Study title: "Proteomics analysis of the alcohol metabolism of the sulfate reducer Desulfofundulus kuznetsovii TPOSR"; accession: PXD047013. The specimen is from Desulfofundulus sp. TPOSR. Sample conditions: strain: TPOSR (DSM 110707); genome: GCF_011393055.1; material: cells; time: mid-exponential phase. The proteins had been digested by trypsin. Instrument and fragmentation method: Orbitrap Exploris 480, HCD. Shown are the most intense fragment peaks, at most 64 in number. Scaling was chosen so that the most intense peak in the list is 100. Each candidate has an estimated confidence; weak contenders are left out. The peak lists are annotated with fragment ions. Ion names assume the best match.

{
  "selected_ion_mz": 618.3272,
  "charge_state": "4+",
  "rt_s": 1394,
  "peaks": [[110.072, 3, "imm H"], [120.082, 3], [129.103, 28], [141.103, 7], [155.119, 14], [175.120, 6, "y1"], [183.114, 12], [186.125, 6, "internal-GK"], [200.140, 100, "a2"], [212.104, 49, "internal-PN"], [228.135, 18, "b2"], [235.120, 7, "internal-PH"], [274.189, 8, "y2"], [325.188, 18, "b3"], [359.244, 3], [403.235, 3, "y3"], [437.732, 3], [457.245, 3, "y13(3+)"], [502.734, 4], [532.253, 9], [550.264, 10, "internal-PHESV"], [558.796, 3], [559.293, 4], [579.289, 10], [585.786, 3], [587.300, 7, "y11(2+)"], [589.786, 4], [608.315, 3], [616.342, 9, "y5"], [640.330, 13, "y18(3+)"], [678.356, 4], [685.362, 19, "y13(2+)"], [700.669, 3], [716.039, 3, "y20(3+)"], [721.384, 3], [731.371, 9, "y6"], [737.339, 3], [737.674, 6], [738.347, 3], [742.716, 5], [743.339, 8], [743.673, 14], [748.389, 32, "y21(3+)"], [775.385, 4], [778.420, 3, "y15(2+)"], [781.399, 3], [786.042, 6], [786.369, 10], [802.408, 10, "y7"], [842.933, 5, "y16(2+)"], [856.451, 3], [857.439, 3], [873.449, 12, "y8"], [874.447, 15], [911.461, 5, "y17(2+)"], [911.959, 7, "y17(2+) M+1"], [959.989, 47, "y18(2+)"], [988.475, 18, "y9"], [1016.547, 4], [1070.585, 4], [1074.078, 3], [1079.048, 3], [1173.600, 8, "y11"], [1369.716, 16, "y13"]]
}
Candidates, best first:
* NIPNIPHESVPVGKDAADNVEVR, confident, 99%
Modifications: none; Formula: C106H172N32O36; Mass error: +7.5 ppm; Explained intensity: 68%; Bonds covered: 16 of 22; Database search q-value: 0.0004